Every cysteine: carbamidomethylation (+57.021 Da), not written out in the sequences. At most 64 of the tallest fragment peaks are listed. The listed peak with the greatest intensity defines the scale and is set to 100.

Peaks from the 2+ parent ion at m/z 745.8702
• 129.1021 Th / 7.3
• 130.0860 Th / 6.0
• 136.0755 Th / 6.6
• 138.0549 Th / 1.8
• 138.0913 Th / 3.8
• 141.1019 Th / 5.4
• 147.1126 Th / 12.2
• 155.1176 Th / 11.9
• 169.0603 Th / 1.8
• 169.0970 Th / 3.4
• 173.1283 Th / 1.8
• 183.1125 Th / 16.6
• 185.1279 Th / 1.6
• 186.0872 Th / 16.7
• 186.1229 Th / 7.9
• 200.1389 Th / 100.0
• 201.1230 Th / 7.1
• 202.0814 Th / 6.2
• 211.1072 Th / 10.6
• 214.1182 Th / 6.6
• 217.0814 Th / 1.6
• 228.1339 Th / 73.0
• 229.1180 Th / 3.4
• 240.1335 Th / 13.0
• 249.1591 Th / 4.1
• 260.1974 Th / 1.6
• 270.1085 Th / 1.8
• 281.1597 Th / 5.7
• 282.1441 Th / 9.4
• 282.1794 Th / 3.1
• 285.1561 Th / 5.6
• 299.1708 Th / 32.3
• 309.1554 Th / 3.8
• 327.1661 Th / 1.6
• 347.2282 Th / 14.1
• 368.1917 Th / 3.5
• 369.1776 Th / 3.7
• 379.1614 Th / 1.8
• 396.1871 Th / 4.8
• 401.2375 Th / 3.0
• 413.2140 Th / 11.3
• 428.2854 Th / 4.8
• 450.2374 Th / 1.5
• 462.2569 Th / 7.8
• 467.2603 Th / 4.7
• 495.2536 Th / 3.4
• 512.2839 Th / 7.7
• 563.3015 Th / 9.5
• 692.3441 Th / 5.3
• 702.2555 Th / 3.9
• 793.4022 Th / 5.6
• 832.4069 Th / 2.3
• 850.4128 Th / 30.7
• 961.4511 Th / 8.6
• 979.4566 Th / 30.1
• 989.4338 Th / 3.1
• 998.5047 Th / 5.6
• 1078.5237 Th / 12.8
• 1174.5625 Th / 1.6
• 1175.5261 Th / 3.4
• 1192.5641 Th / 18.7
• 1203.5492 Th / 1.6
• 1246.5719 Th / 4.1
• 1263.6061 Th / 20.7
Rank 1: NLANVEGTETDSIK (99%)
Error: -0.1 ppm
Matched intensity: 82%
Bonds covered: 11 of 13
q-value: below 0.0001
Taxon: Danio rerio
Neutral mass: 1489.726 Da
Marked peaks:
- 129.1021: y1-H2O
- 130.0860: y1-NH3
- 147.1126: y1
- 173.1283: int(SI-CO)
- 183.1125: int(SI-H2O)
- 185.1279: int(LA)
- 186.0872: int(AN)
- 186.1229: int(NV-CO)
- 200.1389: a2
- 201.1230: int(SI)
- 211.1072: b2-NH3
- 214.1182: int(NV)
- 217.0814: int(TD)
- 228.1339: b2
- 229.1180: int(VE)
- 260.1974: y2
- 281.1597: b3-H2O
- 282.1441: b3-NH3
- 285.1561: int(ANV)
- 299.1708: b3
- 347.2282: y3
- 396.1871: b4-NH3
- 413.2140: b4
- 462.2569: y4
- 495.2536: b5-NH3
- 512.2839: b5
- 563.3015: y5
- 692.3441: y6
- 832.4069: y8-H2O
- 850.4128: y8
- 961.4511: y9-H2O
- 979.4566: y9
- 1078.5237: y10
- 1174.5625: y11-H2O
- 1192.5641: y11
- 1246.5719: y12-NH3
- 1263.6061: y12

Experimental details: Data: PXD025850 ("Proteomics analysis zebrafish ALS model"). In terms of species, the sample is from Danio rerio. Conditions of this sample: material: whole larvae; time: 6 days post fertilization. The protease here was trypsin. The instrument was Q Exactive.